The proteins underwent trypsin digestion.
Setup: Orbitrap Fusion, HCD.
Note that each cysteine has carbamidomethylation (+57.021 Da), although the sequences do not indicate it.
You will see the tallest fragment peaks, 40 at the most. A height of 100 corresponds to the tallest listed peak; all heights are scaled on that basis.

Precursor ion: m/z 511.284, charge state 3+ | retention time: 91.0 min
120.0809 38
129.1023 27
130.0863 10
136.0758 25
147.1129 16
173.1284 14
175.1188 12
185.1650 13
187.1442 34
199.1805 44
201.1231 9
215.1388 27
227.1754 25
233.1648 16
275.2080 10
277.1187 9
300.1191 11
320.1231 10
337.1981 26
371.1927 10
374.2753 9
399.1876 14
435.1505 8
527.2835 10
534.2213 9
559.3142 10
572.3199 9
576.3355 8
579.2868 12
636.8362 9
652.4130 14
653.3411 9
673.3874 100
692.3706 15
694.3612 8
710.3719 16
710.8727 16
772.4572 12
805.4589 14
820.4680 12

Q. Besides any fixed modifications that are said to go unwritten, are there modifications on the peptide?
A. No reportable modification.

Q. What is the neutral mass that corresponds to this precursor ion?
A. (m/z − 1.00728) × 3 = 1530.830 Da.

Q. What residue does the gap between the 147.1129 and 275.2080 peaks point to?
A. A difference of 128.0951 is observed; it matches lysine (K), residue mass 128.0950.

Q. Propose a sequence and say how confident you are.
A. ILVDDGFVPSDVKK, probability 99%

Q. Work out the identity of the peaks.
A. immonium F 120.0809, y1-18 129.1023, y1-17 130.0863, y1 147.1129, a2 199.1805, b2 227.1754, y2 275.2080, PSD internal 300.1191, DGF internal 320.1231, y6(2+) 337.1981, y3 374.2753, VPSD internal 399.1876, DDGF internal 435.1505, PSDVK internal 527.2835, y5-17 559.3142, y5 576.3355, y12(2+) 653.3411, y6 673.3874, y7 772.4572